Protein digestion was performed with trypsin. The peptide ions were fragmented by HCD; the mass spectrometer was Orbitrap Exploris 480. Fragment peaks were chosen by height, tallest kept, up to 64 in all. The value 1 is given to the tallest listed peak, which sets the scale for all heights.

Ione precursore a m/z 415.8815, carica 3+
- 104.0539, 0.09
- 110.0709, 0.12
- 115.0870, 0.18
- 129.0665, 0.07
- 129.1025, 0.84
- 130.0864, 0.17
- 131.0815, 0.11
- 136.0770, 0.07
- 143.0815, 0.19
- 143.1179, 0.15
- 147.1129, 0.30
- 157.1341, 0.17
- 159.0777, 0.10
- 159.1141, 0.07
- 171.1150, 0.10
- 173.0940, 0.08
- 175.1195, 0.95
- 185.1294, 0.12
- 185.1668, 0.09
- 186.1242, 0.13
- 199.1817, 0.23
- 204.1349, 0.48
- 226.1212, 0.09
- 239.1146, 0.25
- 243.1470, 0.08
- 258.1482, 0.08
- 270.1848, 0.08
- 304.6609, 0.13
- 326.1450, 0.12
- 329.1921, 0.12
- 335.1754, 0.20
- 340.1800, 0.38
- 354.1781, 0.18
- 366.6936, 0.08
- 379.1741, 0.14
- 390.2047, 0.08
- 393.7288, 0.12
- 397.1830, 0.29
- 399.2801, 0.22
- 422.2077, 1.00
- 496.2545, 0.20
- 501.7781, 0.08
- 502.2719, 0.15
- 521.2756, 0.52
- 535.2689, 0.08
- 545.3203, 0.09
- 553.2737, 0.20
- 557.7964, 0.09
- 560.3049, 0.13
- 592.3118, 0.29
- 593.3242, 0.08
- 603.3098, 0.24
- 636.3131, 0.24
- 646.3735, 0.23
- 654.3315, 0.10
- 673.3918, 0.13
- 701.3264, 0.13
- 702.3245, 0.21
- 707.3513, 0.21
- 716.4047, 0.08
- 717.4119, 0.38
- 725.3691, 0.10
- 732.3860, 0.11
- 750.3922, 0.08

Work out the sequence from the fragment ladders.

At charge 3+, a precursor m/z of 415.8815 gives a neutral mass of 1244.623 Da.

y series, read from the C-terminus, beginning at water plus a proton (19.018):
y1 147.1129: +128.0951 = K
y2 204.1349: +57.0220 = G
y3 335.1754: +131.0405 = M
y4 422.2077: +87.0323 = S
y5 521.2756: +99.0679 = V
y6 592.3118: +71.0362 = A
y8 750.3922: +158.0804 = a mass that would fit A + S, or G + T
Gap between the last y ion and the whole peptide (MH+): 495.24 = a gap, not read here

b ions: N-terminus first, starting mass one proton (1.007):
b2 239.1146: +238.1073 = a mass that would fit H + T
b3 326.1450: +87.0304 = S
b4 397.1830: +71.0380 = A
b5 496.2545: +99.0715 = V
b6 553.2737: +57.0192 = G

b 553.2737 plus y 592.3118 differs from the neutral mass plus two protons by 101.05 = T

These singly charged ions give only part of the sequence: <238.1073>SAVGTAVSMGK.

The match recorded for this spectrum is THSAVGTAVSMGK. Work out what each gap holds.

TH weighs 238.107, for the gap of 238.1073.
Its calculated mass is 1244.618 Da, and the precursor gives 1244.623.

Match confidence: almost certain, 99%
Fragment ions:
147.1129,y1 +K
204.1349,y2 +G
335.1754,y3 +M
422.2077,y4 +S
521.2756,y5 +V
592.3118,y6 +A
750.3922,y8 +GT
239.1146,b2 +TH
326.1450,b3 +S
397.1830,b4 +A
496.2545,b5 +V
553.2737,b6 +G
129.1025,y1-18
130.0864,y1-17
186.1242,y2-18
366.6936,y8-18(2+)
379.1741,b4-18
535.2689,b6-18
636.3131,b7-18
707.3513,b8-18
354.1781,b8-18(2+)
131.0815,internal SA-28
143.1179,internal AV-28
159.0777,internal SA
171.1150,internal AV
173.0940,internal TA
104.0539,Imm-M
110.0709,Imm-H